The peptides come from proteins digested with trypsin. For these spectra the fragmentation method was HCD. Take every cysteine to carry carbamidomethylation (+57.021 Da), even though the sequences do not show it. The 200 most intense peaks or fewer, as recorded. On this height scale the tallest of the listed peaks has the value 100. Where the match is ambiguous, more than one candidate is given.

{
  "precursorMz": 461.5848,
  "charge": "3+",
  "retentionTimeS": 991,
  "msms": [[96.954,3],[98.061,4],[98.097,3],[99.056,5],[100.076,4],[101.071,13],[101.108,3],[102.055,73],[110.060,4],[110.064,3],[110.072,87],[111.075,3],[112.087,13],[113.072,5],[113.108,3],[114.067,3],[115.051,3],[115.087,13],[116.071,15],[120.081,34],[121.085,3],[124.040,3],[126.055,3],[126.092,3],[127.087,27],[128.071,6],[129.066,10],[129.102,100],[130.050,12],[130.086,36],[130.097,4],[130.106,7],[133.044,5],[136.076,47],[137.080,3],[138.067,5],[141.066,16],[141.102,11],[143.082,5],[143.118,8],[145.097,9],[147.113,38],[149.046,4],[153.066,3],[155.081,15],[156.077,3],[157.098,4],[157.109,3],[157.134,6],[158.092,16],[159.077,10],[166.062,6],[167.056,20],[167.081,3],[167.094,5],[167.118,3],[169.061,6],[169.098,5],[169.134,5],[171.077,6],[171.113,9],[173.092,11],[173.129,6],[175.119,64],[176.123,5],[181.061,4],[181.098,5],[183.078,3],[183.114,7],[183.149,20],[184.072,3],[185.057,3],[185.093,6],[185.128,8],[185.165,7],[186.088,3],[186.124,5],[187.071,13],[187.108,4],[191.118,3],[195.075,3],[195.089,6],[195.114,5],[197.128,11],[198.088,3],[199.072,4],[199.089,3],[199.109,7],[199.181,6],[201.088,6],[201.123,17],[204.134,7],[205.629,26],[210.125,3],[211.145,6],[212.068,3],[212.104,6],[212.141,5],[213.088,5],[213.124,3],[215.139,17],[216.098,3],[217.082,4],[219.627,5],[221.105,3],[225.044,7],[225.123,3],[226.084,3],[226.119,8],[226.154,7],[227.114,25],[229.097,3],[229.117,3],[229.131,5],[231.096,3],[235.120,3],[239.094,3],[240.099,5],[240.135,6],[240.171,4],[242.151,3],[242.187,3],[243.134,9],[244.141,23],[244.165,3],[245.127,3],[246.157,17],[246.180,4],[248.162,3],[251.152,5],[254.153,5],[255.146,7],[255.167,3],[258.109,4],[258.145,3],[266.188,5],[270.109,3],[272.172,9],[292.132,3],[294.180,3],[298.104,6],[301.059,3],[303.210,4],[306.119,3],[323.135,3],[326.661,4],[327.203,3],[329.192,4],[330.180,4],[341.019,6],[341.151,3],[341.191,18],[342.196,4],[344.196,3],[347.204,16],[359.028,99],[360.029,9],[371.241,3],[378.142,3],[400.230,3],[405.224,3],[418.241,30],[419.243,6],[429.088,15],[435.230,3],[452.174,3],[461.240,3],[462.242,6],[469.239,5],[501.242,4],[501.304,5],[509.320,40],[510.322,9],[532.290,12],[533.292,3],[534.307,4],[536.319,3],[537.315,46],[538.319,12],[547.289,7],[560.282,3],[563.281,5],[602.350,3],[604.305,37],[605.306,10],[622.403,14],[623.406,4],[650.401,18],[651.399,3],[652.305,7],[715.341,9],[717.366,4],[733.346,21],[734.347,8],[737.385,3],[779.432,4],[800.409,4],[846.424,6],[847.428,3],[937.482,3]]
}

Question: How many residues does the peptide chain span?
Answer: Number of residues: 13.

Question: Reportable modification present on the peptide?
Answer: No.

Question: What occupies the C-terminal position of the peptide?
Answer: It is arginine (R).

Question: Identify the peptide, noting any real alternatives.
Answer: SRPPVLEGEATAR
How sure: 99%
Could also be: none close

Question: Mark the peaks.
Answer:
175.12,y1
246.16,y2
347.20,y3
418.24,y4
547.29,y5
604.31,y6
733.35,y7
846.42,y8
244.14,b2
341.19,b3
219.63,b4 2+
537.32,b5
650.40,b6
779.43,b7
157.11,y1-H2O
158.09,y1-NH3
229.13,y2-NH3
329.19,y3-H2O
330.18,y3-NH3
400.23,y4-H2O
715.34,y7-H2O
227.11,b2-NH3
509.32,a5
622.40,a6
240.10,GEA-H2O internal
258.11,GEA internal
294.18,PPV internal
102.06,imm(E)
112.09,imm(R-NH3)
176.12,y1 isotope
342.20,b3 isotope
419.24,y4 isotope
510.32,a5 isotope
538.32,b5 isotope
605.31,y6 isotope
623.41,a6 isotope
651.40,b6 isotope
734.35,y7 isotope
847.43,y8 isotope

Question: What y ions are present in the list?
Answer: y1, y2, y3, y4, y5, y6, y7 and y8.